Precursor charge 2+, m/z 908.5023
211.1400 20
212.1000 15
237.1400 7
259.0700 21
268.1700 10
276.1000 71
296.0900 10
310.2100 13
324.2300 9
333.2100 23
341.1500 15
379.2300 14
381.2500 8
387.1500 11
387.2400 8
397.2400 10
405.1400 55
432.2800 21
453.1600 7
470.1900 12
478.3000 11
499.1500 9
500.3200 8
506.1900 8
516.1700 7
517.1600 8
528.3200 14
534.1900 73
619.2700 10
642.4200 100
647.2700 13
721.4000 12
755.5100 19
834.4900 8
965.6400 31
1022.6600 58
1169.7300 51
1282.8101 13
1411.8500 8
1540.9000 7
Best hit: M[+15.9949]QEEIFGPILPIVSVK - 99%
Mods: oxidation on M1 | Calculated mass: 1814.9852 Da | Share of listed intensity explained: 77% | Measured neutral mass: 1814.990 Da | Termini: one end was not made by the enzyme
Assigned peaks: 259.0700 b(2)-NH3, 276.1000 b(2), 310.2100 internal-PIV, 324.2300 internal-PIL, 333.2100 y(3), 381.2500 internal-GPIL, 387.1500 internal-QEE, 405.1400 b(3), 432.2800 y(4), 470.1900 b(4)-CH4SO, 506.1900 a(4), 516.1700 b(4)-H2O, 517.1600 b(4)-NH3, 534.1900 b(4), 642.4200 y(6), 647.2700 b(5), 755.5100 y(7), 965.6400 y(9), 1022.6600 y(10), 1169.7300 y(11), 1282.8101 y(12), 1411.8500 y(13), 1540.9000 y(14)

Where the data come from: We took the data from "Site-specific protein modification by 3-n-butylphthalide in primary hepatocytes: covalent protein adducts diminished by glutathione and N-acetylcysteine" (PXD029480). The biological material was derived from Rattus norvegicus. The protease here was trypsin. Instrument: Q Exactive HF-X.